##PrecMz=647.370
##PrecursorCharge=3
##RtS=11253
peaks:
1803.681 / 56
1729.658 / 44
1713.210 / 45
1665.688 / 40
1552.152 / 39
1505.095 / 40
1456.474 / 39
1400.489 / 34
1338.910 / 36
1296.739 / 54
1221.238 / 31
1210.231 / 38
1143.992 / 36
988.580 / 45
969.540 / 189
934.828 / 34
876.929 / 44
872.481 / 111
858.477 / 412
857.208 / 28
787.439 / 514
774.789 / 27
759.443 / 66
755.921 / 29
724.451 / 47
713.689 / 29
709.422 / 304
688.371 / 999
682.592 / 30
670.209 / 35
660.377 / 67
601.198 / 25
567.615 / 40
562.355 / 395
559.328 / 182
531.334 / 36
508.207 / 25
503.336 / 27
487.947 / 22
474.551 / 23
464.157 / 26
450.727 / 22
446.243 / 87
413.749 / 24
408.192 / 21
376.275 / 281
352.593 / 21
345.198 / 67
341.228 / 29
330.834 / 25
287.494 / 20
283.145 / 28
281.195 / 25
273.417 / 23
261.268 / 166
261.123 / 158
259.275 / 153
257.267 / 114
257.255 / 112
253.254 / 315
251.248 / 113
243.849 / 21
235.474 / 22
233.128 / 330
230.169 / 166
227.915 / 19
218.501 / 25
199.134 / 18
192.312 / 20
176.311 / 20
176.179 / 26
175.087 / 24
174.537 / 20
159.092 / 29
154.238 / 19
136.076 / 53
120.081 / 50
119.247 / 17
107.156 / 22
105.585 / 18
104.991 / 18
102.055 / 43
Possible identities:
1. [TMT6plex]-DTLEVALPYFWK[TMT6plex] (0.99)
Elemental formula: C89[13C]8H144N16[15N]2O23; Explained intensity: 64%; Cleavages seen: 11 of 11
Peak labels:
- 102.055: E immonium
- 120.081: F immonium
- 136.076: Y immonium
- 159.092: W immonium
- 230.169: intact tag
- 233.128: int. PY-CO
- 261.123: int. PY
- 345.198: b1
- 376.275: y1
- 408.192: int. PYF
- 446.243: b2
- 531.334: a3
- 559.328: b3
- 562.355: y2
- 660.377: a4
- 688.371: b4
- 709.422: y3
- 759.443: a5
- 787.439: b5
- 858.477: b6
- 872.481: y4
- 969.540: y5

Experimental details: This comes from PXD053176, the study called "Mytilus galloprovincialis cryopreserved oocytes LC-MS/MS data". The biological source of the sample is Mytilus galloprovincialis. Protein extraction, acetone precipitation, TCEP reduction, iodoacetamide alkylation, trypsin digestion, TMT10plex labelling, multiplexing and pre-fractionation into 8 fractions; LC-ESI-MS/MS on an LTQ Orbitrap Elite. Digestion was done with trypsin. Run on LTQ Orbitrap Elite.